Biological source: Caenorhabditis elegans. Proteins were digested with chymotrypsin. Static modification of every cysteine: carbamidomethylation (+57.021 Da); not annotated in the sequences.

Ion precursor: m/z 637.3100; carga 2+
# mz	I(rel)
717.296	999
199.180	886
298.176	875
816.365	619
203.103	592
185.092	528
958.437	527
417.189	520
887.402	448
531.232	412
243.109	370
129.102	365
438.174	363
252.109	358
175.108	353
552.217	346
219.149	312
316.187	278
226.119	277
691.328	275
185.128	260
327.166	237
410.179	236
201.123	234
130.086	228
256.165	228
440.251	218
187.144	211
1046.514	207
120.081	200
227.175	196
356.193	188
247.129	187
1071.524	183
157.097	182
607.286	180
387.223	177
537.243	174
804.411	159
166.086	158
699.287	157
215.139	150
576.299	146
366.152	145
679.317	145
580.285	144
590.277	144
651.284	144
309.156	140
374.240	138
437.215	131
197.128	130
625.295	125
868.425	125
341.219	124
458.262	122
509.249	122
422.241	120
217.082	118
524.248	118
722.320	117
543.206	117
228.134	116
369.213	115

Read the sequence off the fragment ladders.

Taking the precursor at m/z 637.3100 with its charge of 2+, we get a neutral mass of 1272.605 Da.

y-ion ladder, read starting at the C-terminus, from H2O plus a proton (19.018):
y1 166.086: +147.068 = F
y3 417.189: +251.103 = a gap that fits H + N (order open)
y? 531.232: +114.043 = possibly N, or G + G
y? 717.296: +186.064 = a gap that fits W, or A + D, or E + G (order open)
y? 816.365: +99.069 = V
y? 887.402: +71.037 = A
y? 958.437: +71.035 = A
y? 1071.524: +113.087 = L/I
Delta mass, final y ion to intact peptide (MH+): 202.09 = a gap that fits A + M, or T + T (order open)

b-ion series, N-terminus onward, starting at 1.007 (a proton):
b2 203.103: +202.096 = a gap that fits A + M, or T + T (order open)
b3 316.187: +113.084 = L/I
b4 387.223: +71.036 = A
b5 458.262: +71.039 = A

That gives [202.096]LAAV[186.064][114.043][251.103]F; these steps do not settle the rest. I and L are not distinguished.

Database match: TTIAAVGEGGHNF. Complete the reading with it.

202.096 = TT (calculated 202.095)
186.064 = GE (calculated 186.064)
114.043 = GG (calculated 114.043)
251.103 = HN (calculated 251.102)
Whole peptide: calculated 1272.610 Da, measured 1272.605.

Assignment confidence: almost certain, 99%
Ions assigned:
* 166.086 = y1 +F
* 417.189 = y3 +HN
* 531.232 = y5 +GG
* 717.296 = y7 +GE
* 816.365 = y8 +V
* 887.402 = y9 +A
* 958.437 = y10 +A
* 1071.524 = y11 +I
* 203.103 = b2 +TT
* 316.187 = b3 +I
* 387.223 = b4 +A
* 458.262 = b5 +A
* 699.287 = y7-H2O
* 185.092 = b2-H2O
* 298.176 = b3-H2O
* 369.213 = b4-H2O
* 440.251 = b5-H2O
* 175.108 = a2
* 129.102 = VG-CO internal
* 157.097 = VG internal
* 185.128 = IA internal
* 187.144 = TI-CO internal
* 197.128 = TI-H2O internal
* 215.139 = TI internal
* 228.134 = AVG internal
* 252.109 = HN internal
* 256.165 = IAA internal
* 366.152 = GGHN internal
* 120.081 = imm F